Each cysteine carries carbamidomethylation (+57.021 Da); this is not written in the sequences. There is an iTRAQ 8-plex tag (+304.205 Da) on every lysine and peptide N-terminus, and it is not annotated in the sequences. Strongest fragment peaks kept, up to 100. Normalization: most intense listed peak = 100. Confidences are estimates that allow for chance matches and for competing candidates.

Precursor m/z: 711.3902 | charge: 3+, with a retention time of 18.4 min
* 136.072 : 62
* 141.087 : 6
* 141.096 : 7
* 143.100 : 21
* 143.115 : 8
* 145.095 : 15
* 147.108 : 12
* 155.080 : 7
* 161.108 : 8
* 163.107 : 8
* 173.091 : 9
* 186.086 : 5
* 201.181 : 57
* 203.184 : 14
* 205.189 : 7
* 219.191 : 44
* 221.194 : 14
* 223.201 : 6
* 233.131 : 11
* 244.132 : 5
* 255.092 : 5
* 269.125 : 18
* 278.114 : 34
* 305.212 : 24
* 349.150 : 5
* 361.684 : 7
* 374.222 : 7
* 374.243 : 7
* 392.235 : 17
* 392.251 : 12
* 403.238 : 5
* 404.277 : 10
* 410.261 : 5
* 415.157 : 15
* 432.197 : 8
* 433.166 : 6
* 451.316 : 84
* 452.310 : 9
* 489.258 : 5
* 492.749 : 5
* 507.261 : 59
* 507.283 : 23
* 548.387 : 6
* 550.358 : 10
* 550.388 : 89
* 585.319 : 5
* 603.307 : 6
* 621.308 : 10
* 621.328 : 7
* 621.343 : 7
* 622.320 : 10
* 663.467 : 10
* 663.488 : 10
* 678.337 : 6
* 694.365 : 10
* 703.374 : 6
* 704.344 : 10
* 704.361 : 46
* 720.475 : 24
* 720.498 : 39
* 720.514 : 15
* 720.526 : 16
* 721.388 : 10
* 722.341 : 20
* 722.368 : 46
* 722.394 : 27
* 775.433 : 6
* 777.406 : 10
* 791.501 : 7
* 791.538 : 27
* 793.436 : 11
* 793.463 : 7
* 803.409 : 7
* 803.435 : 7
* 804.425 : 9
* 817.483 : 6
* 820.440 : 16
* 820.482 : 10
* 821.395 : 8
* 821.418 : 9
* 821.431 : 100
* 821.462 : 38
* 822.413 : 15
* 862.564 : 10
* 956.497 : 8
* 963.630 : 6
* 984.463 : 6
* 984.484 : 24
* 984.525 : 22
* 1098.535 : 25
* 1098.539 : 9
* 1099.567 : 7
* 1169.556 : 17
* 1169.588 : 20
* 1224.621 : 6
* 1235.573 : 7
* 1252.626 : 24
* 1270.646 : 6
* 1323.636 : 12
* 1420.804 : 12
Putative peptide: SN[Deamidated]NTVYNATAAGIVK
Probability: 70%
Competing matches: SNN[Deamidated]TVYNATAAGIVK, 30%
The peaks do not settle the modification site.
Fragment ions (first sequence): 451.316 -> y1, 550.388 -> y2, 663.467 -> y3, 720.498 -> y4, 791.538 -> y5, 862.564 -> y6, 963.630 -> y7, 392.251 -> b1, 621.308 -> b3, 722.368 -> b4, 821.431 -> b5, 984.484 -> b6, 1098.535 -> b7, 1169.588 -> b8, 1270.646 -> b9, 489.258 -> b2-H2O, 603.307 -> b3-H2O, 704.344 -> b4-H2O, 803.409 -> b5-H2O, 1252.626 -> b9-H2O, 1323.636 -> b10-H2O, 694.365 -> a4, 793.436 -> a5, 956.497 -> a6, 244.132 -> internal ATA, 349.150 -> internal YNA, 305.212 -> intact tag

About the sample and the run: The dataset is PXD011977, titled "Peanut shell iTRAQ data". In terms of species, the sample is from Arachis hypogaea. The sample: run type: fraction series; material: shell; extract: high-pH reversed-phase peptide fraction; itraq channels: mixed treatment conditions. The protein sample was treated with trypsin for digestion. Instrument | TripleTOF 5600.